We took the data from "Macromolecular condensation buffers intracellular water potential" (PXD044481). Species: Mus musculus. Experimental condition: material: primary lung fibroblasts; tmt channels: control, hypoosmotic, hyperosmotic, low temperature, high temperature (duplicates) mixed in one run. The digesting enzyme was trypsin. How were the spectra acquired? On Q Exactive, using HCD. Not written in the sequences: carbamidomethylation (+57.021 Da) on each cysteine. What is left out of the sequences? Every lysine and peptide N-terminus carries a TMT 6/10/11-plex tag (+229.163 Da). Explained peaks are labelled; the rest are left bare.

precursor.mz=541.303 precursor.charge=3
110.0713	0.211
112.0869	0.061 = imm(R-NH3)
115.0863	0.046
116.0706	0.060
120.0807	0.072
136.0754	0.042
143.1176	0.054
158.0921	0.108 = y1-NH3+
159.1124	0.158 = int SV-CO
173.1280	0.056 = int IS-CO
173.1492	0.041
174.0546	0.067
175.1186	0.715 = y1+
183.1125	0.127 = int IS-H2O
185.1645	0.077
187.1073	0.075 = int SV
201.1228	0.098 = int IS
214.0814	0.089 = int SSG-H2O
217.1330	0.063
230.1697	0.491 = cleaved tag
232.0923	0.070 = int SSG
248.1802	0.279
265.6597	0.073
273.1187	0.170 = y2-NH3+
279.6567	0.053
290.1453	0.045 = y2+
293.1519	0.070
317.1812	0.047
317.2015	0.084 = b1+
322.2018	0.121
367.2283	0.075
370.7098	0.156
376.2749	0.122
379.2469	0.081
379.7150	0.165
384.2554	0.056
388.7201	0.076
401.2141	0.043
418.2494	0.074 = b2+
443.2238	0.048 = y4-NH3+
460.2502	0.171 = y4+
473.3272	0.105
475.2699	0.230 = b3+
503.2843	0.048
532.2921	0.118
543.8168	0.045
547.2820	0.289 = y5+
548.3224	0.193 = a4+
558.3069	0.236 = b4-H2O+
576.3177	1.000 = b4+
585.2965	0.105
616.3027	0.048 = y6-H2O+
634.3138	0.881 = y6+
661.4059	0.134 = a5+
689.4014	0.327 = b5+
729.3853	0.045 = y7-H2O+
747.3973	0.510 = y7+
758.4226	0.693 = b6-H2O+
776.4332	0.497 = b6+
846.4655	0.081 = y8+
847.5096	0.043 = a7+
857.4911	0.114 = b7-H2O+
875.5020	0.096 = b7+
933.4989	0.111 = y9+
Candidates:
  STGTISVISSGLDR - firm, 99%
PTMs: only the fixed ones; Share of listed intensity explained: 76%; Bond coverage: 12 of 13; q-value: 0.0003; Organism: Mus musculus